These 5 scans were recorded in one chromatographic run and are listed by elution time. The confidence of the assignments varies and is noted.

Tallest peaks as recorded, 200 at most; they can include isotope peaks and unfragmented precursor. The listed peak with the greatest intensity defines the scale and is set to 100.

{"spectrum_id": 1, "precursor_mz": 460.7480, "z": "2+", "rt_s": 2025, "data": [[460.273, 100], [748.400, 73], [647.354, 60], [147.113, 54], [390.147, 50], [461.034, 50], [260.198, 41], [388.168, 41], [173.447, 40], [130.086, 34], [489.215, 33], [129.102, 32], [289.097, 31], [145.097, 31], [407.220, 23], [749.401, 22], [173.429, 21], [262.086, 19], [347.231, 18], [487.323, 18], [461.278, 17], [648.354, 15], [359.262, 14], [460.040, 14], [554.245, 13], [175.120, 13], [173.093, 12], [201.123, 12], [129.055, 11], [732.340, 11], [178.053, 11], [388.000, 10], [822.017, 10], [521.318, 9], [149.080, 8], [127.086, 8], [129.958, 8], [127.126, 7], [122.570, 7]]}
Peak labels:
129.102	y1-H2O
130.086	y1-NH3
145.097	a2
147.113	y1
173.093	b2
260.198	y2
262.086	int(TC[Carbamidomethyl])
289.097	int(C[Carbamidomethyl]Q)
359.262	y3
388.168	int(C[Carbamidomethyl]QV)
390.147	int(TC[Carbamidomethyl]Q)
487.323	y4
489.215	int(TC[Carbamidomethyl]QV)
647.354	y5
648.354	y5 13C
748.400	y6
749.401	y6 13C
Rank 1: ATTC[Carbamidomethyl]QVIK 0.99
Share of listed intensity explained: 58%; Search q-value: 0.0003

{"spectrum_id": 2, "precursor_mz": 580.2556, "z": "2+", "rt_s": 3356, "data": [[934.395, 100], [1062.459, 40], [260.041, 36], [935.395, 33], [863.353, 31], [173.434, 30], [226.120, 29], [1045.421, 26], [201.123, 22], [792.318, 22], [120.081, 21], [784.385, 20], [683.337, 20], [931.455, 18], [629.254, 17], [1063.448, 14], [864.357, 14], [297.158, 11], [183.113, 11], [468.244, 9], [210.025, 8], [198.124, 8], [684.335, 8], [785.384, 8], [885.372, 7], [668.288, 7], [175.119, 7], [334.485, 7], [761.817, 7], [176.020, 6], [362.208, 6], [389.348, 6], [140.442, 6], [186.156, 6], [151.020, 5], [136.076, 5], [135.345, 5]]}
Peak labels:
136.076	imm. Y
175.119	y1
198.124	a2
226.120	b2
297.158	b3
629.254	y4
792.318	y5
863.353	y6
864.357	y6 13C
934.395	y7
935.395	y7 13C
1045.421	y8-NH3
1062.459	y8
Rank 1: PQAAYC[Carbamidomethyl]YMR 0.99
Share of listed intensity explained: 54%; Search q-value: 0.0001

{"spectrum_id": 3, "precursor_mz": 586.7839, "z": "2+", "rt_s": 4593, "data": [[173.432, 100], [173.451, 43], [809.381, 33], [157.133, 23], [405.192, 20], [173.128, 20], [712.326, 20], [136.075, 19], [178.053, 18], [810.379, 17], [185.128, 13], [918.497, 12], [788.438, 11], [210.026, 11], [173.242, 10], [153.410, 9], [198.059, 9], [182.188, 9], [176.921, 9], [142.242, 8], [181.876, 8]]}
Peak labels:
136.075	imm. Y
173.128	a2
405.192	y7^2
712.326	y6
809.381	y7
810.379	y7 13C
Rank 1: SIYPSFESSR 0.60

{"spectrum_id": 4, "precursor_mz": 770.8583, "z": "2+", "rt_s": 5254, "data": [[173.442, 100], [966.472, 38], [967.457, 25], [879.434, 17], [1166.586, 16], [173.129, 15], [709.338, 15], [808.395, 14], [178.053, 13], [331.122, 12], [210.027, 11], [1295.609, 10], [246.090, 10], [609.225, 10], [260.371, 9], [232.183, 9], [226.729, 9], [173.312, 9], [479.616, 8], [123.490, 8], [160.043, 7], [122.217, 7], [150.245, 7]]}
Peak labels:
246.090	b2
709.338	y6
808.395	y7
879.434	y8
966.472	y9
1166.586	y11
1295.609	y12
Rank 1: MNESISAVSDNFAR 0.90
Share of listed intensity explained: 32%; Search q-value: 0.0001

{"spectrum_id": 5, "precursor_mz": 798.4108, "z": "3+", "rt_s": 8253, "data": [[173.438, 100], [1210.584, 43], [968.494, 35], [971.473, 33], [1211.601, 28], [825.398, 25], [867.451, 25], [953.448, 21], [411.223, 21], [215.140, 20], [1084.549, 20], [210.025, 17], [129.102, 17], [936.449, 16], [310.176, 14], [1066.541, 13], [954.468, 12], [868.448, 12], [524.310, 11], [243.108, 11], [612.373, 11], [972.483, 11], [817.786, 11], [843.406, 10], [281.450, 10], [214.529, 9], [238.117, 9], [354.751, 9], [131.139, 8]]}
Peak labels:
129.102	y1-H2O
215.140	a2
243.108	int(NQ)
310.176	y2
411.223	y3
524.310	y4
825.398	b7-H2O
843.406	b7
867.451	y7
868.448	y7 13C
953.448	b8-H2O
968.494	y8
971.473	b8
972.483	b8 13C
1066.541	b9-H2O
1084.549	b9
1210.584	y10
Rank 1: ELDDKLEQLVNQTDDLLTYK 0.90
Share of listed intensity explained: 59%; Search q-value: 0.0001

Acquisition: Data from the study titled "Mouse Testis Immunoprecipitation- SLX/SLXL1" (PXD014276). The biological source of the sample is Mus musculus. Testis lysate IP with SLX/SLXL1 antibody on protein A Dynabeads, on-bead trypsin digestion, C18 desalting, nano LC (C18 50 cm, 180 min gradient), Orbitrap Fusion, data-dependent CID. Experimental condition: material: testis lysate; treatment: SLX/SLXL1 antibody immunoprecipitation. Peptides were generated by digestion with trypsin. Fragmented by HCD.